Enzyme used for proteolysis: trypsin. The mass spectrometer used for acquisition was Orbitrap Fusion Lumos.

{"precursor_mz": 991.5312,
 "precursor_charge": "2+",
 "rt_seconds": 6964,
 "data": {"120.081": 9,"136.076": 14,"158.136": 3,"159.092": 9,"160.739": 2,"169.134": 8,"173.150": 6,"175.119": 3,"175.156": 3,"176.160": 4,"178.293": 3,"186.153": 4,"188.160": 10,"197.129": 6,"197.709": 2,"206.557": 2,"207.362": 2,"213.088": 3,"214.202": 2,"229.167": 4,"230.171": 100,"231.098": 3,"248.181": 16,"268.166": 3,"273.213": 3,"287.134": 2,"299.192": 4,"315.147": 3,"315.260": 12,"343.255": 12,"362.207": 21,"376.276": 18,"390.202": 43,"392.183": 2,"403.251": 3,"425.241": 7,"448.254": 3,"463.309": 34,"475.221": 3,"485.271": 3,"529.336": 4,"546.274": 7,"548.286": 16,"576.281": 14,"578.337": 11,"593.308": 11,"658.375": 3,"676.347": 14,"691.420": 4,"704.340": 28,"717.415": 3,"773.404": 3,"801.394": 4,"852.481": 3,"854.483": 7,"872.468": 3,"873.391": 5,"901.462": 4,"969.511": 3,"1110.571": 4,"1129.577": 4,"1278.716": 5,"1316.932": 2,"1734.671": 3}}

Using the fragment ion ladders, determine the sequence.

The precursor at m/z 991.5312 with charge 2+ has a neutral mass of 1981.048 Da.

We read the y series from the C-terminus, starting from water plus a proton (19.018):
y1 376.276: +357.258 = K(+229.16)
y2 463.309: +87.033 = S
y3 578.337: +115.028 = D
y4 691.420: +113.083 = L/I
y5 854.483: +163.063 = Y
y6 969.511: +115.028 = D
y 1278.716: +309.205 = residues left unassigned
Delta (MH+ - last y): 703.34 = residues left unassigned

b series, reading in from the N-terminus, initial value a proton (1.007):
b1 390.202: +389.195 = C(+57.02) with the terminal +229.16
b2 576.281: +186.079 = W
b3 704.340: +128.059 = Q
b4 801.394: +97.054 = P

The complement of y 969.511 lies 212.16 from b 801.394: possibly L/I + V

Sequence with mass gaps: (+229.16)-C(+57.02)WQP{212.16}DYLDSK(+229.16). Mass does not tell L from I, so L stands for either.

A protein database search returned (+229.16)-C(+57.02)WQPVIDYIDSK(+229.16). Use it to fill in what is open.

VI accounts for the 212.16 gap (calc. 212.152).
Its calculated mass is 1981.038 Da, and the precursor gives 1981.048.

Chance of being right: 0.99
Peak identities:
imm Y 136.076
imm W 159.092
int(PV-CO) 169.134
int(PV) 197.129
cleaved tag 230.171
int(WQ) 315.147
a_1 362.207
y_1 376.276
b_1 390.202
int(IDY) 392.183
int(PVID) 425.241
y_2 463.309
a_2 548.286
b_2 576.281
y_3 578.337
a_3 676.347
y_4 691.420
b_3 704.340
a_4 773.404
b_4 801.394
y_5 854.483
y_6 969.511
b_7-H2O 1110.571
y_9 1278.716